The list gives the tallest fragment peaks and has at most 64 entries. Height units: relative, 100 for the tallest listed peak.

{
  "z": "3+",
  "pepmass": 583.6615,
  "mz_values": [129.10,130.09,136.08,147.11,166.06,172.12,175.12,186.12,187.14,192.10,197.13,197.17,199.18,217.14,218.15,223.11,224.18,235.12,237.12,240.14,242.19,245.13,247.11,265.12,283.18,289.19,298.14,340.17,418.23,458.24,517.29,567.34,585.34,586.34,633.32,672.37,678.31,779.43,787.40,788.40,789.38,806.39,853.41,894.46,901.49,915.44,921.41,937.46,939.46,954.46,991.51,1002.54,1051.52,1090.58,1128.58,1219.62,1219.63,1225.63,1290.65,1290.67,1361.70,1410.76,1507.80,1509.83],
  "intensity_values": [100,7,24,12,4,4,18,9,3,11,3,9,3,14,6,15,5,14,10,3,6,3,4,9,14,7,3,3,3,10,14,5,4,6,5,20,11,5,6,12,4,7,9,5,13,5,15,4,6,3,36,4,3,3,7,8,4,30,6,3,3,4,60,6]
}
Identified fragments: [(147.11, "y1 +K"), (218.15, "y2 +A"), (289.19, "y3 +A"), (418.23, "y4 +E"), (779.43, "y7 +TFL"), (894.46, "y8 +D"), (991.51, "y9 +P"), (1128.58, "y10 +H"), (1225.63, "y11 +P"), (1410.76, "y13 +GK"), (1507.80, "y14 +P"), (242.19, "b2 +KL"), (129.10, "y1-H2O"), (130.09, "y1-NH3"), (224.18, "b2-H2O"), (283.18, "int. PGK"), (517.29, "int. PGKPH")]
Putative peptide: KLPGKPHPDTFLEAAK (confidence 99%)
Mods: none
Theoretical neutral mass: 1747.9621 Da
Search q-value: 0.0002
Protein: Beta-phosphoglucomutase (SRIMR7_21565, A0ABY3Z439)
Residues: 174-189
Species: Streptomyces rimosus
Order taken from the database: K1-L2, G4-K5, T10-L12

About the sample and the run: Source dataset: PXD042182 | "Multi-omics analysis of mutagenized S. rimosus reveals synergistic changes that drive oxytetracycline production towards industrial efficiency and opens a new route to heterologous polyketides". Sample from Streptomyces rimosus subsp. rimosus. Digestion protease: trypsin. Instrument = Q Exactive HF. Processing: isotope clusters collapsed and converted to charge 1; other peaks left as measured.